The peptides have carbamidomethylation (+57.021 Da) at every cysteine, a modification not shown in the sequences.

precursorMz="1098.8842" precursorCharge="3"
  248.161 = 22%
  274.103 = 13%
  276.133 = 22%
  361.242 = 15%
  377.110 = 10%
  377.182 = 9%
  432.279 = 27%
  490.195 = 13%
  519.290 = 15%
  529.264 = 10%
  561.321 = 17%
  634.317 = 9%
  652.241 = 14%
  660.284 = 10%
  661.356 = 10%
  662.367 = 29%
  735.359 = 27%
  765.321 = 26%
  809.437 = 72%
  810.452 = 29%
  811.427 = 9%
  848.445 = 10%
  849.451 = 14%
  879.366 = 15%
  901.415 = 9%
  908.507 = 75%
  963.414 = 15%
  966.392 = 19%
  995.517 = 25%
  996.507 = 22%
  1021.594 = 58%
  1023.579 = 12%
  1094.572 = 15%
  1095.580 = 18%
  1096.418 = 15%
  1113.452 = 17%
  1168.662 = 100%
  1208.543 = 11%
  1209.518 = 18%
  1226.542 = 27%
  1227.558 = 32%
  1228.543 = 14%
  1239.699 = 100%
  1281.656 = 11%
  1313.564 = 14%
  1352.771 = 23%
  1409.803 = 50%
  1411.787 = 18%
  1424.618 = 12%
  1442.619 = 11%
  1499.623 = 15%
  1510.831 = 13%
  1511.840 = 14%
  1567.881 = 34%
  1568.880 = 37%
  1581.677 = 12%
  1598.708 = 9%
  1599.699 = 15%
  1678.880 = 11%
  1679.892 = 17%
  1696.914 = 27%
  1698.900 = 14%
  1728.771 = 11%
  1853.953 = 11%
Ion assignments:
248.161 y2 +TK
361.242 y3 +I
432.279 y4 +A
561.321 y5 +E
662.367 y6 +T
809.437 y7 +F
908.507 y8 +V
1021.594 y9 +I
1168.662 y10 +F
1239.699 y11 +A
1352.771 y12 +L
1409.803 y13 +G
1510.831 y14 +T
1567.881 y15 +G
1696.914 y16 +E
276.133 b2 +FQ
377.182 b3 +T
652.241 b5 +CD
765.321 b6 +I
879.366 b7 +N
966.392 b8 +S
1113.452 b9 +F
1226.542 b10 +L
1313.564 b11 +S
1442.619 b12 +E
1499.623 b13 +G
1598.708 b14 +V
1678.880 y16-H2O
1679.892 y16-NH3
1208.543 b10-H2O
1209.518 b10-NH3
1424.618 b12-H2O
1581.677 b14-NH3
274.103 int(SEG)
377.110 int(TCD)
490.195 int(TCDI)
1511.840 y14 13C
1568.880 y15 13C
1599.699 b14 13C
Match: FQTCDINSFLSEGVEGTGLAFIVFTEAITK
Confidence: firm
Modifications: only the fixed ones | Chemical formula: C149H228N34O48S | Precursor error: +4.3 ppm | Cleavages seen: 26 of 29 | Observed mass: 3293.631 Da

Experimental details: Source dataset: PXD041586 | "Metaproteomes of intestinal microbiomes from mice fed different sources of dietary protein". Conditions of this sample: strain: C57BL/6J; material: feces; treatment: 20% casein protein diet. The proteins underwent trypsin digestion. Fragmentation by HCD; spectra measured on Q Exactive HF.